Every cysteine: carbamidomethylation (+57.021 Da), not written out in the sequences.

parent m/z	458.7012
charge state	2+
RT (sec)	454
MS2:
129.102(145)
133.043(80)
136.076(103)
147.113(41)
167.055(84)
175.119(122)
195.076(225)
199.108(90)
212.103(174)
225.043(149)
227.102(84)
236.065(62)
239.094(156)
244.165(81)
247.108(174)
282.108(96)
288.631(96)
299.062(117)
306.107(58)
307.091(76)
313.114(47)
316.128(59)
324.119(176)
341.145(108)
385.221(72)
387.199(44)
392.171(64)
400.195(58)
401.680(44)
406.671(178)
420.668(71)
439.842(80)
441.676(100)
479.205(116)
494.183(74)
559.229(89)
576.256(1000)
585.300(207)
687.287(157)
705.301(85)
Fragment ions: Imm-C(cam) at 133.043, y1 at 175.119, b2-17 at 195.076, int(PE-28) at 199.108, b2 at 212.103, int(PE) at 227.102, y5^2+ at 288.631, b3-17 at 324.119, b3 at 341.145, y3 at 392.171, y7^2+ at 401.680, y4 at 479.205, y5-17 at 559.229, y5 at 576.256, y6-18 at 687.287, y6 at 705.301
Candidate peptides:
  NPEPSGCR | near certain
PTMs: only the fixed ones
Elemental formula: C35H57N13O14S
Calculated monoisotopic mass: 915.3869 Da
Error: +1.1 ppm
Cleavages seen: 6 of 7
Protein match: Venom nerve growth factor (P01140)
Location: 60-67
Peptide ends: one end was not made by the enzyme

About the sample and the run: Species listed for the study: Naja mossambica and Naja nigricincta nigricincta. Proteomic identification of the crude venoms of two southern African spitting cobras, Naja mossambica and Naja nigricincta nigricincta. Venoms were analysed after silver-stained or unstained SDS-PAGE with in-gel digestion, after acetonitrile precipitation with in-solution digestion, or without digestion; unstained gel samples were re-run with precursor exclusion lists to increase identifications. Recorded for this sample: material: venom; extract: unstained SDS-PAGE, in-gel trypsin digestion; method: DDA re-run with precursor exclusion list. Proteins were subjected to digestion with trypsin.